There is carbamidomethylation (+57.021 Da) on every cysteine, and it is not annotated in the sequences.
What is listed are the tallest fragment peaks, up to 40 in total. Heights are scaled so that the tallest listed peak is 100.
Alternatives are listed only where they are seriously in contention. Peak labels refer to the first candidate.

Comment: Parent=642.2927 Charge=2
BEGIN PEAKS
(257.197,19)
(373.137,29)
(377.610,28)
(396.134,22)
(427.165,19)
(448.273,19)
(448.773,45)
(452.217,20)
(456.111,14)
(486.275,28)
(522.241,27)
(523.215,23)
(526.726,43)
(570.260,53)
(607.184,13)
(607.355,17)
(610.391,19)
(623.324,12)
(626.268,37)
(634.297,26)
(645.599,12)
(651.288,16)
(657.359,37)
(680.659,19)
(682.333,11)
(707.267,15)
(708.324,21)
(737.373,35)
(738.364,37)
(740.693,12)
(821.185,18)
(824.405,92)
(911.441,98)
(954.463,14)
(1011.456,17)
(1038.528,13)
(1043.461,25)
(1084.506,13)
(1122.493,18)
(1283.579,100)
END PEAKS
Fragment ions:
| m/z | ion |
|---|---|
| 1283.579 | p |
| 911.441 | y9 |
| 824.405 | y8 |
| 570.260 | y11(2+) |
| 737.373 | y7 |
| 486.275 | y4 |
| 1122.493 | y11-NH3 |
| 623.324 | y5 |
Possible peptides:
  GSPMSSGGHPVDR, probability 99%
Mods: none | Chemical formula: C51H82N18O19S

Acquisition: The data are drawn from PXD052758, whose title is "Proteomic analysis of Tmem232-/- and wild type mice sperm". Origin (species): Mus musculus. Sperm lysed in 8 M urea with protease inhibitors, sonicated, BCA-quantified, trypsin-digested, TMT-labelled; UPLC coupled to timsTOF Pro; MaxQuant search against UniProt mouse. Experimental condition: material: sperm from caudal epididymis; time: 8 weeks old; multiplexed genotypes: Tmem232 knockout and wild type. The peptides result from digestion with trypsin. Measurements were performed with timsTOF Pro as the instrument. These are deconvoluted peaks, so an ion of higher charge, the precursor included, can appear at its 1+ m/z.